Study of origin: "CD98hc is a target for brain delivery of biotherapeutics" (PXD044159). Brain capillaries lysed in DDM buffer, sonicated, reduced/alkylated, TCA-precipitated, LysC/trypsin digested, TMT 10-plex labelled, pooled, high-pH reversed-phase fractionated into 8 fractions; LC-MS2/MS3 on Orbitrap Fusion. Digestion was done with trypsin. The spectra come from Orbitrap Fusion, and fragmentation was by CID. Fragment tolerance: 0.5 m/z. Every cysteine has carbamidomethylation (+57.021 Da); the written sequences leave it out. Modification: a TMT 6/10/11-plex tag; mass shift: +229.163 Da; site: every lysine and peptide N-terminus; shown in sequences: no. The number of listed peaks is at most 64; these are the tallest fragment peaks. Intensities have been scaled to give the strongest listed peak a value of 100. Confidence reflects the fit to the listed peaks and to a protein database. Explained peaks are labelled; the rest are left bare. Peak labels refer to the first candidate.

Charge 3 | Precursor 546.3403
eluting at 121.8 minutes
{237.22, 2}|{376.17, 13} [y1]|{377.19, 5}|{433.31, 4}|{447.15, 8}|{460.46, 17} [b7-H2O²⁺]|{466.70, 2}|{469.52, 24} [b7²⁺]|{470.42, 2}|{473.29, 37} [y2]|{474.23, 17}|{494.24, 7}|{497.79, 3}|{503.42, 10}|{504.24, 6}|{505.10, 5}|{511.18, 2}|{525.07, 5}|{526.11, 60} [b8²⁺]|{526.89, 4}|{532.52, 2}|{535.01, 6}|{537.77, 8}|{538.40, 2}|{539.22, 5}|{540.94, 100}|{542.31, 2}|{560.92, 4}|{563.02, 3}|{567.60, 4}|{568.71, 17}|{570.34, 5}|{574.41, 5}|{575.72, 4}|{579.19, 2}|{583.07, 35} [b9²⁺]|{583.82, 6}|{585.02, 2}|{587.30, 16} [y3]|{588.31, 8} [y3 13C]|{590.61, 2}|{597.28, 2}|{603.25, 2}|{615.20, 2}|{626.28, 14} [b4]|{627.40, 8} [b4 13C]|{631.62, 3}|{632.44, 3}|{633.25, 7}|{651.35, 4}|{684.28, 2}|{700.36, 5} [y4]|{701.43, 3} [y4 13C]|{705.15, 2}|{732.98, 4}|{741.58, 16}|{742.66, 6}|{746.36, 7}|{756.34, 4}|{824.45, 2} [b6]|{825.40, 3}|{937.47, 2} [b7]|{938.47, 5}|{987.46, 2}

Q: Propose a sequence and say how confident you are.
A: DPALPTLLNPK
Probability: 99%

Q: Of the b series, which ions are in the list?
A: b4, b6, b7, b8 and b9.